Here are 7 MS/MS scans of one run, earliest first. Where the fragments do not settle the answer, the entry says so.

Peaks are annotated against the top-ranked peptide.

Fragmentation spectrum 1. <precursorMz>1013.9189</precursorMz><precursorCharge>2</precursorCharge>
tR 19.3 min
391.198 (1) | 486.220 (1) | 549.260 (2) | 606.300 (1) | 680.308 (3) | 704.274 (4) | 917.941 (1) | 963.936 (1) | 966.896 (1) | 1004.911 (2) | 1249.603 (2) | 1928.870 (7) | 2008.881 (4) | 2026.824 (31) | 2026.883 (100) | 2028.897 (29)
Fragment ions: 391.198: y3 +SER, 549.260: y5 +SA, 704.274: b6, 606.300: b6-H3PO4, 1004.911: p-H2O++, 2026.824: p
Suggested sequence: RAS(+79.97)PPDPSPS(+79.97)PSAASASER - very weak; RAS(+79.97)PPDPS(+79.97)PSPSAASASER - very weak; RAS(+79.97)PPDPSPSPS(+79.97)AASASER - very weak

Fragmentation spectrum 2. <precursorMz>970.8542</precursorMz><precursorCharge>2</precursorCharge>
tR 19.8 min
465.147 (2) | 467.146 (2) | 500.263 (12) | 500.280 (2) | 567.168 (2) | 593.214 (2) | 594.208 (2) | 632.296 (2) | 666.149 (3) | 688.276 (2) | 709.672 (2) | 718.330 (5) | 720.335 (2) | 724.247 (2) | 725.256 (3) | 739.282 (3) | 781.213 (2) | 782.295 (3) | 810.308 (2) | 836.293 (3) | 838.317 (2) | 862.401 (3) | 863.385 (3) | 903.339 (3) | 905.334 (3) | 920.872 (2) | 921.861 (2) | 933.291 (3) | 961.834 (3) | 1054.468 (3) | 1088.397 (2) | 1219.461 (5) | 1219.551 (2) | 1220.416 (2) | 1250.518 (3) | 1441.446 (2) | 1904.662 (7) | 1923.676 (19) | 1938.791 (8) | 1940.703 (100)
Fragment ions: 500.263: y5, 718.330: y7 +SM, 862.401: y9 +GS, 1219.461: y11 +NY(+79.97), 782.295: y14++ +SQE, 905.334: y16++ +MD, 465.147: b4, 593.214: b5 +Q, 836.293: b7 +EN, 1441.446: b12, 1088.397: y10-NH3, 921.861: p-H3PO4++, 961.834: p-H2O++, 1940.703: p
Suggested sequence: MMDSQENY(+79.97)GSSMGGPNR - moderate; MMDSQENYGS(+79.97)SMGGPNR - very weak
Taxon: Homo sapiens

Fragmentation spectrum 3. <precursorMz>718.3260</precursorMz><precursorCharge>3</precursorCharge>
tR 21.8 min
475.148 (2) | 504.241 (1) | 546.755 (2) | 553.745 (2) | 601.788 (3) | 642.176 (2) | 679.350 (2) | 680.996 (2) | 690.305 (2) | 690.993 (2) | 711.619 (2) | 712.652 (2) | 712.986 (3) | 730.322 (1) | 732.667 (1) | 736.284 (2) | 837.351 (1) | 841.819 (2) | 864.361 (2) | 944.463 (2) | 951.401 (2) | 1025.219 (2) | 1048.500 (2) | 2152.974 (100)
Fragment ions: 690.305: y6, 864.361: y8 +SS, 1048.500: y10 +LA, 601.788: y12++ +PG, 951.401: b9, 712.652: p-NH3+++, 2152.974: p, 712.986: p-NH3+++ isotope
Suggested sequence: KGTGLGY(+79.97)GHPGLASSEEAEGR - weak

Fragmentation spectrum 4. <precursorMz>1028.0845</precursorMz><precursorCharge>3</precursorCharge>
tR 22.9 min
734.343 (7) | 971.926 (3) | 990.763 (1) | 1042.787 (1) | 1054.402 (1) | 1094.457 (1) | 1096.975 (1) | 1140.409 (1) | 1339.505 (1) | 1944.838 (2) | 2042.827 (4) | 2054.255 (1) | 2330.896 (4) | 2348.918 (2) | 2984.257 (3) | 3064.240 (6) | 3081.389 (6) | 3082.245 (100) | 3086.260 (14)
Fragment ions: 734.343: y8, 971.926: y20++, 1140.409: b10, 2348.918: b22, 2330.896: b22-H2O, 3082.245: p
Suggested sequence: EDKS(+79.97)PSEESAPTTSPESVSGS(+79.97)VPSSGSSGR - very weak; EDKS(+79.97)PSEESAPTTSPESVS(+79.97)GSVPSSGSSGR - very weak; EDKS(+79.97)PSEESAPTTS(+79.97)PESVSGSVPSSGSSGR - very weak; EDKS(+79.97)PSEESAPTTSPES(+79.97)VSGSVPSSGSSGR - very weak

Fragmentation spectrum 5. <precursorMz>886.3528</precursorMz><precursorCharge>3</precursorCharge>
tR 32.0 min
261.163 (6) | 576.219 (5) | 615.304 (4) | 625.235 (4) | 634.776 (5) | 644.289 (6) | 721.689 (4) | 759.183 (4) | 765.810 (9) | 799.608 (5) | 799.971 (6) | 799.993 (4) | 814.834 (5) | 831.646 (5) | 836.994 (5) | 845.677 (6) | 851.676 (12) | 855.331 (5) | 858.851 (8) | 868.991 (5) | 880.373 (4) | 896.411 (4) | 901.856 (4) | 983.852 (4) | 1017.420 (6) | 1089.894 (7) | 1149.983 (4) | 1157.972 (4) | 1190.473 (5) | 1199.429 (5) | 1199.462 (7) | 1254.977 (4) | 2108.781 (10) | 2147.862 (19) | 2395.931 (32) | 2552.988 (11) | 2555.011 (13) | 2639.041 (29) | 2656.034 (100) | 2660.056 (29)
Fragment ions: 896.411: y7, 814.834: y12++, 901.856: y14++ +SS, 2147.862: y17 +DTE, 2395.931: y19 +TM(+15.99), 625.235: b5, 855.331: b7 +TE, 634.776: y10-H2O++
Suggested sequence: NFTM(+15.99)DTESSVY(+79.97)NFEGEDYREK - strong
Intensity explained: 19%; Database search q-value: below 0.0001; Taxon: Homo sapiens

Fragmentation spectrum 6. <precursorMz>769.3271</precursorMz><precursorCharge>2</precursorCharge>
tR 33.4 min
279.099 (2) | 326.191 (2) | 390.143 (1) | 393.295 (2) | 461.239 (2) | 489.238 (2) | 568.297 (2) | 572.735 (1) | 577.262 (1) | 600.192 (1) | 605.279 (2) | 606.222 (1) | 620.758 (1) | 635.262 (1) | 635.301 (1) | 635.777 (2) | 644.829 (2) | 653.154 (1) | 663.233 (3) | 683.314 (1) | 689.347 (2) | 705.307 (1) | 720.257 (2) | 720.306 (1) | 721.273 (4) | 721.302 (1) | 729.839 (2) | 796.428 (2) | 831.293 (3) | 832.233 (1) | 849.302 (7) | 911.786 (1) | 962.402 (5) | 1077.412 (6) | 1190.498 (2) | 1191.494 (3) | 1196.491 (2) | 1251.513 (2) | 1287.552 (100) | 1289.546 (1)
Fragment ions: 390.143: y2 +Y(+79.97)K, 606.222: y4 +SE, 663.233: y5 +G, 720.257: y6 +G, 849.302: y7 +E, 1077.412: y9 +DL, 1190.498: y10 +L, 1287.552: y11 +P, 461.239: b4, 689.347: b6 +DL, 831.293: y7-H2O, 568.297: int(PLDLE), 1191.494: y10 isotope
Suggested sequence: SYPLDLEGGSEY(+79.97)K - very strong
Intensity explained: 73%; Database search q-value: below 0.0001; Taxon: Homo sapiens

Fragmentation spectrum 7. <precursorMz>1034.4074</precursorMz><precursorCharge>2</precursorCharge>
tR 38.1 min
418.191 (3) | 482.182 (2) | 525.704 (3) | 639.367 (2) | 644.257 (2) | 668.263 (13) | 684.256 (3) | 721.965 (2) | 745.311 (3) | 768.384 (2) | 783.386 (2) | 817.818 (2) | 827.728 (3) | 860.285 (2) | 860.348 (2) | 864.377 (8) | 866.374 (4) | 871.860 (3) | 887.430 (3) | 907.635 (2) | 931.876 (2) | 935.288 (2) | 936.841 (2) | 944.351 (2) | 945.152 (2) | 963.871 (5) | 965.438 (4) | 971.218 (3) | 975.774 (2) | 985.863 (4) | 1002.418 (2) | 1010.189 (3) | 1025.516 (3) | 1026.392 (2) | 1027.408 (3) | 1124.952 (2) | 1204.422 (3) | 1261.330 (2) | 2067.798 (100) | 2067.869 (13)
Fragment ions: 482.182: y3 +C(+57.02)M(+15.99)R, 668.263: y4 +W, 864.377: y6 +PV, 965.438: y7 +T, 644.257: b6, 745.311: b7 +T, 860.348: b8 +D, 1204.422: b10 +Y(+79.97)T, 2067.798: p
Suggested sequence: AAWGEETDY(+79.97)TPVWC(+57.02)M(+15.99)R - moderate; AAWGEETDYT(+79.97)PVWC(+57.02)M(+15.99)R - very weak
Taxon: Homo sapiens

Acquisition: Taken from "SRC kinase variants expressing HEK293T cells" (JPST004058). Derived from Homo sapiens. Sample details: strain: HEK293T; material: cell lysate; extract: TiO2 phosphopeptide enrichment. Proteins were subjected to digestion with trypsin.